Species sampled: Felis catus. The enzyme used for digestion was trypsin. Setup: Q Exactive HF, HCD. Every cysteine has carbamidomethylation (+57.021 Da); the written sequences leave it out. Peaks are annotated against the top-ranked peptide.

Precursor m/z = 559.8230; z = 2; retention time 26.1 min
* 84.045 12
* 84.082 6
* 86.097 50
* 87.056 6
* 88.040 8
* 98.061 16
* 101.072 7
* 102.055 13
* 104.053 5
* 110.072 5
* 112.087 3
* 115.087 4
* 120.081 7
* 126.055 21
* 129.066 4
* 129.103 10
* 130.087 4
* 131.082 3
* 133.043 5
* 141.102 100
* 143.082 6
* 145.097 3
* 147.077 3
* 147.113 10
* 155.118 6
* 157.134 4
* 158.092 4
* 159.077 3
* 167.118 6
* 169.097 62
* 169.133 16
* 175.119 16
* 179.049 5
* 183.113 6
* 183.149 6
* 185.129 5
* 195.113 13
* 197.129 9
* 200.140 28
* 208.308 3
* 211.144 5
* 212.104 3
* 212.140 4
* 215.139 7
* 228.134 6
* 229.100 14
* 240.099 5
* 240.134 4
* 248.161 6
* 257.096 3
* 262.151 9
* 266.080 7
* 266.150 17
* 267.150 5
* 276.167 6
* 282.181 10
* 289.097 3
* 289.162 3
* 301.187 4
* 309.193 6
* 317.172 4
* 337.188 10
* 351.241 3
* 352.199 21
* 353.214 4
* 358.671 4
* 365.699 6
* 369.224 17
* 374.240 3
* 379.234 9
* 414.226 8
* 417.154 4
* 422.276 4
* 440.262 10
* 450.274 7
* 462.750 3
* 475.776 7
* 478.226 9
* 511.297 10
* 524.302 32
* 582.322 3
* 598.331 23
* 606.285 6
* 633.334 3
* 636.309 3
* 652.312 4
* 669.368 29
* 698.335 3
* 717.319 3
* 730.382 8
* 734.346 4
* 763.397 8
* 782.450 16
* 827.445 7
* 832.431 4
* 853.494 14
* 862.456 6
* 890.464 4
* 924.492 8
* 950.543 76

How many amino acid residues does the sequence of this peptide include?
Peptide length = 12 residues.

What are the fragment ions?
175.119,y1 +R
369.224,y3 +PP
440.262,y4 +A
511.297,y5 +A
598.331,y6 +S
669.368,y7 +A
782.450,y8 +L
853.494,y9 +A
950.543,y10 +P
475.776,y10++
524.302,y11++ +P
169.097,b2 +AP
266.150,b3 +P
337.188,b4 +A
450.274,b5 +L
158.092,y1-NH3
352.199,y3-NH3
141.102,a2
309.193,a4
422.276,a5
115.087,internal AA-CO
131.082,internal AS-CO
143.082,internal AA
157.134,internal AL-CO
159.077,internal AS
167.118,internal PP-CO
185.129,internal AL
195.113,internal PP
240.134,internal AAP
282.181,internal PAL
379.234,internal PPAL
86.097,imm. L/I
112.087,imm. R-NH3

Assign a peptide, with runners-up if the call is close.
- APPALASAAPPR (0.99)

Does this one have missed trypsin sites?
It has none.

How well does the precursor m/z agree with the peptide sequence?
Against the calculated m/z of 559.8195, the error is +6.3 ppm.

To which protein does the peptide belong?
CRIB domain-containing protein (CDC42EP4, A0ABI8AHZ6), residues 251 to 262.

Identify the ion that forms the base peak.
The ion a2 accounts for m/z 141.102: the first 2 residues (AP), charge 1+, minus CO.